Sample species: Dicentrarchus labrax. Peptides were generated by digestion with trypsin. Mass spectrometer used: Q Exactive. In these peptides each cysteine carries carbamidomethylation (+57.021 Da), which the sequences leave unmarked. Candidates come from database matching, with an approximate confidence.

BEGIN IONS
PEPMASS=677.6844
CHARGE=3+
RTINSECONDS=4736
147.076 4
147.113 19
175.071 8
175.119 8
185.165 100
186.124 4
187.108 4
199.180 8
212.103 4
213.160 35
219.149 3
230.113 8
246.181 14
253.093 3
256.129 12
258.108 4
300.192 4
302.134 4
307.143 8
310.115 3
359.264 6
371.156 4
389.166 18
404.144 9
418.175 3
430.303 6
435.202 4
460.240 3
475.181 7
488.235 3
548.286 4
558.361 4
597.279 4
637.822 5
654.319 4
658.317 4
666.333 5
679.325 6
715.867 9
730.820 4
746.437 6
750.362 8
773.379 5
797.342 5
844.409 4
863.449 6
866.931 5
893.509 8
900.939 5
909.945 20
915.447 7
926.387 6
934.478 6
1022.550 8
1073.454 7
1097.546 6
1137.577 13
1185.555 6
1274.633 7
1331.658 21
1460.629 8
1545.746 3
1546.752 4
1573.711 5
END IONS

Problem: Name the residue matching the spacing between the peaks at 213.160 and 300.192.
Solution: Between the peaks lies a gap of 87.032, matching serine (S), for which the residue mass is 87.032.

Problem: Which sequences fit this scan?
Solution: IVSSVDVGHDEFSTQALVK [0.99]

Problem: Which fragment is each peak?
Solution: 147.076 [SS-28 internal], 147.113 [y1], 175.071 [SS internal], 185.165 [a2], 187.108 [VS internal], 212.103 [TQ-18 internal], 213.160 [b2], 230.113 [TQ internal], 246.181 [y2], 253.093 [HD internal], 300.192 [b3], 302.134 [SVD internal], 310.115 [GHD internal], 359.264 [y3], 389.166 [SSVD internal], 430.303 [y4], 558.361 [y5], 637.822 [y11(2+)], 666.333 [y12(2+)], 715.867 [y13(2+)], 746.437 [y7], 773.379 [y14(2+)], 893.509 [y8], 900.939 [y17-18(2+)], 909.945 [y17(2+)], 1022.550 [y9], 1137.577 [y10], 1274.633 [y11], 1331.658 [y12], 1545.746 [y14], 1546.752 [y14 isotope]

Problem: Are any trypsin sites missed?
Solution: None present.

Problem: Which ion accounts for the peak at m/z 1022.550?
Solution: Assignment for m/z 1022.550: y9, i.e. the last 9 residues (EFSTQALVK), charge 1+.

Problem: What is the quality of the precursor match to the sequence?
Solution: The error is -0.3 ppm relative to the theoretical m/z of 677.6846.

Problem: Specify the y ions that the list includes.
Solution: y1, y2, y3, y4, y5, y7, y8, y9, y10, y11, y12, y13, y14 and y17.